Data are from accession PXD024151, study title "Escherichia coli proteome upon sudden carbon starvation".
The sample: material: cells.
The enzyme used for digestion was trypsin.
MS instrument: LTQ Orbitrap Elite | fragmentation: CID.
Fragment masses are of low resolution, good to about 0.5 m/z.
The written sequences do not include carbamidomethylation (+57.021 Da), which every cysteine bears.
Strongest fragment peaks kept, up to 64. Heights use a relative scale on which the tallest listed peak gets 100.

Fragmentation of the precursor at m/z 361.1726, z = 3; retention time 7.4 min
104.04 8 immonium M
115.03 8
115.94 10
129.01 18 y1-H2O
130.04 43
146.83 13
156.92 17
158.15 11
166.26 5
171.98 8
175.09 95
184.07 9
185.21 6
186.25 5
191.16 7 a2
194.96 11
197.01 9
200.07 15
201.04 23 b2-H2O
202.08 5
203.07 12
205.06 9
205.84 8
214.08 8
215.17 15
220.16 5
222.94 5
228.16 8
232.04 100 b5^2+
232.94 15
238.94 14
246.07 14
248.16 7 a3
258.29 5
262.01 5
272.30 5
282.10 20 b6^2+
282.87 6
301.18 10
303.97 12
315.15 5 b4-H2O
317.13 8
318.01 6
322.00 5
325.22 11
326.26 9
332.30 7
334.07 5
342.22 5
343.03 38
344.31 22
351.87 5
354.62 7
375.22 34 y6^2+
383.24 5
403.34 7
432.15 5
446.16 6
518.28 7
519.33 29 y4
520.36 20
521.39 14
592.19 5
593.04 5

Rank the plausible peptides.
MSGGETDTRK
Estimated probability: 98%

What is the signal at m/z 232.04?
Ion: b5^2+. m/z: 232.04. Corresponds to the first 5 residues (MSGGE), charge 2+.

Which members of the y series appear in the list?
y4 and y6.

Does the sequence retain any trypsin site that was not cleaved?
Yes: after R9 (1 in all).

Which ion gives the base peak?
The annotation at m/z 232.04 is b5^2+, which stands for the first 5 residues (MSGGE), charge 2+.